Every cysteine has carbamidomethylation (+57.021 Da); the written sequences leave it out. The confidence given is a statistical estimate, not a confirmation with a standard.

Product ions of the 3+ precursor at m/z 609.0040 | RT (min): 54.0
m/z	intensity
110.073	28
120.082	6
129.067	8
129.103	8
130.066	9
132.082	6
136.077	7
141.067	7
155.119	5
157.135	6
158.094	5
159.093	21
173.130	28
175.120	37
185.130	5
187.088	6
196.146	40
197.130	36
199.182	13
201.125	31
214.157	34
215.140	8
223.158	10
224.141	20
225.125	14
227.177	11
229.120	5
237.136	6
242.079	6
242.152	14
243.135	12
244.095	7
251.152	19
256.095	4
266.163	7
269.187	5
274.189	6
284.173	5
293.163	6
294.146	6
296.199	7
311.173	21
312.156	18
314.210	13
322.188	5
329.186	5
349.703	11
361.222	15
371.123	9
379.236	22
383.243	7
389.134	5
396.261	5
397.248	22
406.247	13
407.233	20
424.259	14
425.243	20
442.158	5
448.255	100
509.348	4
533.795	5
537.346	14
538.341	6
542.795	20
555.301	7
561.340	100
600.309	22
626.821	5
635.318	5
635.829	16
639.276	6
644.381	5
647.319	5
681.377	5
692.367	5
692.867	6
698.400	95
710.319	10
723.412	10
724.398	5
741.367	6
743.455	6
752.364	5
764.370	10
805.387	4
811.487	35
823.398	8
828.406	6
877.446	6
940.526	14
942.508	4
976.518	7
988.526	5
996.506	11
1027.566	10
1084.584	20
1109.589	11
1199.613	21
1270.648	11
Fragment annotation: 175.12 -> y1 +R | 274.19 -> y2 +V | 361.22 -> y3 +S | 448.26 -> y4 +S | 561.34 -> y5 +I | 698.40 -> y6 +H | 349.70 -> y6++ | 811.49 -> y7 +L | 406.25 -> y7++ | 940.53 -> y8 +E | 1027.57 -> y9 +S | 1084.58 -> y10 +G | 542.80 -> y10++ | 1199.61 -> y11 +N(deam) | 600.31 -> y11++ | 1270.65 -> y12 +A | 635.83 -> y12++ | 692.37 -> y13++ +L | 242.15 -> b2 +QL | 329.19 -> b3 +S | 158.09 -> y1-NH3 | 681.38 -> y6-NH3 | 533.80 -> y10-H2O++ | 626.82 -> y12-H2O++ | 224.14 -> b2-H2O | 225.13 -> b2-NH3 | 311.17 -> b3-H2O | 312.16 -> b3-NH3 | 424.26 -> b4-H2O | 425.24 -> b4-NH3 | 537.35 -> b5-H2O | 723.41 -> b7-H2O | 724.40 -> b7-NH3 | 996.51 -> b10-H2O | 1109.59 -> b11-H2O | 214.16 -> a2 | 157.14 -> internal LA-CO | 173.13 -> internal LS-CO | 185.13 -> internal LA | 199.18 -> internal LL-CO | 201.13 -> internal LS | 215.14 -> internal EL-CO | 223.16 -> internal LH-CO | 227.18 -> internal LL | 243.14 -> internal EL | 244.10 -> internal AN(deam)G | 251.15 -> internal LH | 296.20 -> internal LSL-H2O | 314.21 -> internal LSL | 389.13 -> internal N(deam)GSE | 110.07 -> imm. H | 692.87 -> y13++ M+1
Rank 1: QLSLLAN(deam)GSELHISSVR, 99%
Molecular formula: C78H133N23O27
Monoisotopic mass: 1823.9741 Da
Explained intensity: 70%
Species: Homo sapiens
Precursor neutral mass: 1823.990 Da
Order not shown by the fragments: Q1-L2

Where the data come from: In terms of species, the sample is from Homo sapiens. The protease here was trypsin. Fragmentation | HCD.